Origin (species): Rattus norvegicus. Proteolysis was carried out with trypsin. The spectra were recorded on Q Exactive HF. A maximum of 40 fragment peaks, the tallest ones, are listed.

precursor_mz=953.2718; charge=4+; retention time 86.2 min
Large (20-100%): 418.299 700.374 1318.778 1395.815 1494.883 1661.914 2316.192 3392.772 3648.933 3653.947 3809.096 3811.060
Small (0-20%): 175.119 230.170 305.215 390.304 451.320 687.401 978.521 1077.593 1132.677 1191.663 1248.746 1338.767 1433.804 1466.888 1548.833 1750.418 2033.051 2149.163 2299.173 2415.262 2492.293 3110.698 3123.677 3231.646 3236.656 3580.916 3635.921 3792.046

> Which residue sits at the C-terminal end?
Arginine [R].

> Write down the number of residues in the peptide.
Residues: 25.

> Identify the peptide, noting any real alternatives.
[+304.2071]-LPGDK[+304.2071]EFVPWQQDLDDSVK[+304.2071]PTQQAR
ID confidence: 0.99

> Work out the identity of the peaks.
y1 = 175.119, y6 = 700.374, y7 = 1132.677, y9 = 1318.778, y10 = 1433.804, y11 = 1548.833, y12 = 1661.914, y15 = 2033.051, y17 = 2316.192, y18 = 2415.262, y21 = 3123.677, y24 = 3392.772, b1 = 418.299, b4 = 687.401, b6 = 1248.746, b7 = 1395.815, b8 = 1494.883, b13 = 2149.163, b16 = 2492.293, b19 = 3110.698, y17-17 = 2299.173, a1 = 390.304, a8 = 1466.888, internal-PGDK[+304.2071]EF = 978.521, intact tag = 305.215

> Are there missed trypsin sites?
1 in total, after K5.